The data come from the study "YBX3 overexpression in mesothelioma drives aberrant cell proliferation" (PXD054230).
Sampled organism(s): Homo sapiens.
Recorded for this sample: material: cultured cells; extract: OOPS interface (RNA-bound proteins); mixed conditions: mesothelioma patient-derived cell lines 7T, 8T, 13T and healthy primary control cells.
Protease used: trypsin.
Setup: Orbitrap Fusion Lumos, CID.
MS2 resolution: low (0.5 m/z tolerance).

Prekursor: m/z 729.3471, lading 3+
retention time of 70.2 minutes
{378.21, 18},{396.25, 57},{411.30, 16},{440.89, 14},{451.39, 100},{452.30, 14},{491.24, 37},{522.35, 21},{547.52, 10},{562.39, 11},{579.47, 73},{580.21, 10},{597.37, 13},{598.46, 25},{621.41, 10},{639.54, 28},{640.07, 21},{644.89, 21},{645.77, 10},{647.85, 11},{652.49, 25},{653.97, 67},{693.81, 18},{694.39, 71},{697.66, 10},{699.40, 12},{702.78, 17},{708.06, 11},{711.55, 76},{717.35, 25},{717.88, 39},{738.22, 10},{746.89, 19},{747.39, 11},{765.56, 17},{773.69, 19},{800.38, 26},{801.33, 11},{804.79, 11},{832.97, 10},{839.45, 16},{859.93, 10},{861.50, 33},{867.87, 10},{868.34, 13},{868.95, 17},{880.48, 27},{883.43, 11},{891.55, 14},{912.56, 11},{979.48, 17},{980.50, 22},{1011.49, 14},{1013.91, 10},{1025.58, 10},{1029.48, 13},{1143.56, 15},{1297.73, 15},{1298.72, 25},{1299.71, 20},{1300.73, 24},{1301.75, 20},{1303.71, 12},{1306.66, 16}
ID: [TMTpro]-WC[Trioxidation]GTTQNYDADQK[TMTpro]
P(correct): 0.85
Next best: another sequence or form - 0.15
Molecular formula: C80[13C]14H142N20[15N]4O33S | Monoisotopic mass: 2185.0243 Da | Mass error: -2.2 ppm | Matched intensity: 51% | Bonds covered: 9 of 12 | Source protein: Fibronectin (FN1, P02751) | Precursor neutral mass: 2185.019 Da | Order not fixed by the main ion series: C2-G3, T5-Q6, D11-Q12
Matched peaks:
{378.21, 18} = ?,{396.25, 57} = ?,{411.30, 16} = ?,{440.89, 14} = y5++,{451.39, 100} = y1+,{452.30, 14} = y1+ iso1,{491.24, 37} = b1+,{522.35, 21} = y6++,{547.52, 10} = ?,{562.39, 11} = y2-NH3+,{579.47, 73} = y2+ or y7++,{580.21, 10} = ?,{597.37, 13} = ?,{598.46, 25} = ?,{621.41, 10} = ?,{639.54, 28} = ?,{640.07, 21} = ?,{644.89, 21} = b8-H2O++,{645.77, 10} = ?,{647.85, 11} = ?,{652.49, 25} = ?,{653.97, 67} = b8++,{693.81, 18} = y9++,{694.39, 71} = y3+,{697.66, 10} = ?,{699.40, 12} = b3+,{702.78, 17} = ?,{708.06, 11} = ?,{711.55, 76} = b9++,{717.35, 25} = ?,{717.88, 39} = ?,{738.22, 10} = ?,{746.89, 19} = b10++,{747.39, 11} = ?,{765.56, 17} = y4+,{773.69, 19} = ?,{800.38, 26} = b4+,{801.33, 11} = b4+ iso1,{804.79, 11} = ?,{832.97, 10} = ?,{839.45, 16} = ?,{859.93, 10} = ?,{861.50, 33} = ?,{867.87, 10} = ?,{868.34, 13} = b12++,{868.95, 17} = ?,{880.48, 27} = y5+,{883.43, 11} = b5-H2O+,{891.55, 14} = ?,{912.56, 11} = ?,{979.48, 17} = ?,{980.50, 22} = ?,{1011.49, 14} = b6-H2O+,{1013.91, 10} = ?,{1025.58, 10} = ?,{1029.48, 13} = b6+,{1143.56, 15} = b7+,{1297.73, 15} = ?,{1298.72, 25} = ?,{1299.71, 20} = ?,{1300.73, 24} = ?,{1301.75, 20} = ?,{1303.71, 12} = ?,{1306.66, 16} = b8+